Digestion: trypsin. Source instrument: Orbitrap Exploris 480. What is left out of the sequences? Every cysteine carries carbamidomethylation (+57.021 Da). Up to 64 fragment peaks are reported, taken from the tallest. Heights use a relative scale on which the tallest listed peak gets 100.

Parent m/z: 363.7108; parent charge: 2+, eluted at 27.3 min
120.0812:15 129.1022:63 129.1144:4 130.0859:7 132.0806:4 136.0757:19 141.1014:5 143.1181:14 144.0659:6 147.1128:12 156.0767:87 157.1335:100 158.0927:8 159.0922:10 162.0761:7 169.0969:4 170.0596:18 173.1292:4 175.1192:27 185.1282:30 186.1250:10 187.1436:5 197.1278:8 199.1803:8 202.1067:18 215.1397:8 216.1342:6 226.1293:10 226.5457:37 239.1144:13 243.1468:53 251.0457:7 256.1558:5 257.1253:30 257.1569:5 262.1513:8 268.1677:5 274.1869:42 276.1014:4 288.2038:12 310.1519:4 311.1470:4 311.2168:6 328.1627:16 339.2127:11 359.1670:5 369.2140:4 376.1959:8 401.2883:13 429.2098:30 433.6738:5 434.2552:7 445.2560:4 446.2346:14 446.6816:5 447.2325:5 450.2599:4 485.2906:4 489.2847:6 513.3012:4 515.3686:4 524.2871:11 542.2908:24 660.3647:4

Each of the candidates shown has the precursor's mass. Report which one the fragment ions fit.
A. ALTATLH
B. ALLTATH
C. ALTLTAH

Select B (ALLTATH). How many b and y ions does each candidate match? 3 for A, 6 for B and 4 for C.

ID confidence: confident, 98%
Annotation: 156.0767 y1; 157.1335 a2; 185.1282 b2; 239.1144 y2-H2O; 257.1253 y2; 310.1519 y3-H2O; 328.1627 y3; 429.2098 y4; 524.2871 y5-H2O; 542.2908 y5